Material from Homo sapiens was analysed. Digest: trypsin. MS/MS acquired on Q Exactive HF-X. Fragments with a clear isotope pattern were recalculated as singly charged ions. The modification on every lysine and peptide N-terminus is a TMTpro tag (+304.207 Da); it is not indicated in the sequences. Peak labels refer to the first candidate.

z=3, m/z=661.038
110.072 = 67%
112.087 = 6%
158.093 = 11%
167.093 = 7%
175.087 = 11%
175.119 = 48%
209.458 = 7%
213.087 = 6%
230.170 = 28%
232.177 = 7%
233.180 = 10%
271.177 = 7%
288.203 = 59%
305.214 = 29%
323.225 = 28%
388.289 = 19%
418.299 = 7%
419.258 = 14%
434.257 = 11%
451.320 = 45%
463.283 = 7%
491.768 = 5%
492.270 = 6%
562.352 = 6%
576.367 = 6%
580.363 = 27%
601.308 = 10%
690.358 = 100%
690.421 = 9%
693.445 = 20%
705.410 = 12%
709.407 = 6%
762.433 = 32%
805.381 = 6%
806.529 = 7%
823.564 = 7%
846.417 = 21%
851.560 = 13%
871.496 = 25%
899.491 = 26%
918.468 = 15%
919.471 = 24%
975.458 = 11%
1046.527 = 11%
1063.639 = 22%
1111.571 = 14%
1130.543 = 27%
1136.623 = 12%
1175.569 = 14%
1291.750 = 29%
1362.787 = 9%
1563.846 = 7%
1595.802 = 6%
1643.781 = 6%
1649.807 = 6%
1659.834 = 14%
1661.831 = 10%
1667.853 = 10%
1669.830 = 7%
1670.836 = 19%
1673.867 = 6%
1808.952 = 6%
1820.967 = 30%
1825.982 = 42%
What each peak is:
- 110.072: immonium H
- 305.214: tag ion
- 451.320: y1
- 463.283: b2
- 562.352: y2-18
- 576.367: b3
- 580.363: y2
- 693.445: y3
- 705.410: b4
- 762.433: b5
- 806.529: y4
- 871.496: a6
- 899.491: b6
- 1046.527: b7
- 1111.571: b8-64
- 1175.569: b8
Best hit: ASLEGHM(ox)EILEK
Est. probability: 99%
Formula: C74[13C]14H147N17[15N]4O27S
Monoisotopic mass: 1980.0847 Da
Share of listed intensity explained: 31%
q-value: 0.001
Taxon: Homo sapiens
Observed mass: 1980.092 Da